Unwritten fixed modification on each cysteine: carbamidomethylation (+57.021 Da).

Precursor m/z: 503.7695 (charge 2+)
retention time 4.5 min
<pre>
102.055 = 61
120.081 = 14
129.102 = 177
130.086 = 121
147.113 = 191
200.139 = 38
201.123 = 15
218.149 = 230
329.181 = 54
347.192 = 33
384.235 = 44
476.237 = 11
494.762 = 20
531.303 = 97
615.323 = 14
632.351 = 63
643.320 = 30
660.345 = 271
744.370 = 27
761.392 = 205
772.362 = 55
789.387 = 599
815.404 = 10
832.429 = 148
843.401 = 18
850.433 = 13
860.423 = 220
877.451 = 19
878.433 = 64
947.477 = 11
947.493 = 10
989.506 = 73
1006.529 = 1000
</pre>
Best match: RLNFEEAK - confident, 99%
Modified residues: none; Molecular formula: C44H71N13O14; Theoretical neutral mass: 1005.5243 Da; Precursor error: +0.1 ppm; Intensity explained: 94%; Bond coverage: 6 of 7; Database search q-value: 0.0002; Stretches of unproven order: L2-N3
Annotation: imm. E (102.055) | imm. F (120.081) | y1-H2O (129.102) | y1-NH3 (130.086) | y1 (147.113) | y2-H2O (200.139) | y2-NH3 (201.123) | y2 (218.149) | y3-H2O (329.181) | y3 (347.192) | b3 (384.235) | y4 (476.237) | precursor-H2O^2 (494.762) | b4 (531.303) | a5 (632.351) | b5-NH3 (643.320) | b5 (660.345) | a6 (761.392) | b6-NH3 (772.362) | b6 (789.387) | a7 (832.429) | b7-NH3 (843.401) | y7 (850.433) | b7 (860.423) | precursor (1006.529)

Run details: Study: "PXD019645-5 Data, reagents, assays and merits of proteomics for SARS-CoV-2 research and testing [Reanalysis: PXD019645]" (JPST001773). The enzyme used for digestion was trypsin. The measurements were made on Orbitrap Fusion Lumos.